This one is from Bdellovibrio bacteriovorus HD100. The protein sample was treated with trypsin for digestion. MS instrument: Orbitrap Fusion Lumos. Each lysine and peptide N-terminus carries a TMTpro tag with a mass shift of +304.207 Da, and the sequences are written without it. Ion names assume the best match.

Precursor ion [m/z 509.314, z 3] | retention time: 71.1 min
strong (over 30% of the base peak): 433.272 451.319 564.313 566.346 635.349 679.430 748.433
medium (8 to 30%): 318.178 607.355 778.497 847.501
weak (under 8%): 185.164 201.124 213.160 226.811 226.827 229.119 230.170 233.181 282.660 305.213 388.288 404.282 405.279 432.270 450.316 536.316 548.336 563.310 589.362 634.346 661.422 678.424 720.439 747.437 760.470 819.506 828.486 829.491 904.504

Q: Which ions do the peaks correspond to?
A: 635.349: b3 | 566.346: y2 | 748.433: b4 | 564.313: b2 | 679.430: y3 | 433.272: b1 | 451.319: y1 | 847.501: b5 | 778.497: y4 | 607.355: a3 | 720.439: a4 | 185.164: int IV-CO | 305.213: intact tag | 548.336: y2-H2O | 661.422: y3-H2O | 536.316: a2 | 405.279: a1 | 829.491: b5-H2O | 213.160: int IV | 229.119: int LD | 819.506: a5 | 201.124: int LD-CO

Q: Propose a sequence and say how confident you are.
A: QMAIVLDK
Assignment confidence: very high
Other possibilities: none found

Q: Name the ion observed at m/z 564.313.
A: At m/z 564.313 the ion is b2, which denotes the first 2 residues (QM), charge 1+.

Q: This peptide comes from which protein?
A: Protein translocase subunit SecD (secD, Q6MKZ2), residues 326 to 333.